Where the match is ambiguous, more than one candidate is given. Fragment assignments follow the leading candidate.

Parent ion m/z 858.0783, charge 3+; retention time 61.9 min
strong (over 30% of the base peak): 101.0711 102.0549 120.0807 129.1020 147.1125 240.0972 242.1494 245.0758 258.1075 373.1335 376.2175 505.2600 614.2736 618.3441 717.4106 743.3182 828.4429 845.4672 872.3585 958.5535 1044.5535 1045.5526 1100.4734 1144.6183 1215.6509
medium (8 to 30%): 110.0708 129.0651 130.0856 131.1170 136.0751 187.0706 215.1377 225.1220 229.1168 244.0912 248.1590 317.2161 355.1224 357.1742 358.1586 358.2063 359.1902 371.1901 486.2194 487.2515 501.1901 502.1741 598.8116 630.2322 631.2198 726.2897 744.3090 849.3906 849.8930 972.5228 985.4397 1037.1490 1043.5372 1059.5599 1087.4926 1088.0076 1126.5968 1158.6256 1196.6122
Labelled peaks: 101.07 Q immonium | 102.05 E immonium | 129.07 internal-AG | 129.10 y1-H2O | 130.09 y1-NH3 | 147.11 y1 | 187.07 internal-GE | 225.12 b2-NH3 | 229.12 internal-LD | 240.10 internal-QE-H2O | 242.15 b2 | 244.09 internal-QD | 245.08 internal-DE | 248.16 y2 | 258.11 internal-QE | 355.12 internal-DQE-H2O | 357.17 b3 | 358.16 internal-ELD | 358.21 y3-H2O | 359.19 y3-NH3 | 371.19 internal-EIQ | 373.13 internal-DQE | 376.22 y3 | 486.22 internal-LDEQ | 487.25 y4-H2O | 501.19 internal-QDQE | 502.17 internal-DQEE | 505.26 y4 | 614.27 b5 | 618.34 y5 | 717.41 y6 | 726.29 b6-NH3 | 743.32 b6 | 828.44 y7-NH3 | 845.47 y7 | 872.36 b7 | 958.55 y8 | 985.44 b8 | 1100.47 b9 | 1126.60 y10-H2O | 1144.62 y10 | 1215.65 y11
Putative IDs:
- IQDQEEELDEQAGEIQVLEQTK (confidence 0.99)
Molecular formula: C107H174N28O45
Monoisotopic mass: 2571.2188 Da
Mass error: -2.2 ppm
Cleavages seen: 17 of 21
Precursor neutral mass: 2571.213 Da
Order not fixed by the main ion series: I1-Q2, Q4-E5, E10-Q11, G13-E14

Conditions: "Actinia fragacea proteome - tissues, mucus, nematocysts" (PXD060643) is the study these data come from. In terms of species, the sample is from Actinia fragacea. Recorded for this sample: material: nematocysts; extract: SDT buffer protein extract, trypsin digest. The proteins were cleaved with trypsin. Acquisition instrument: Q Exactive HF.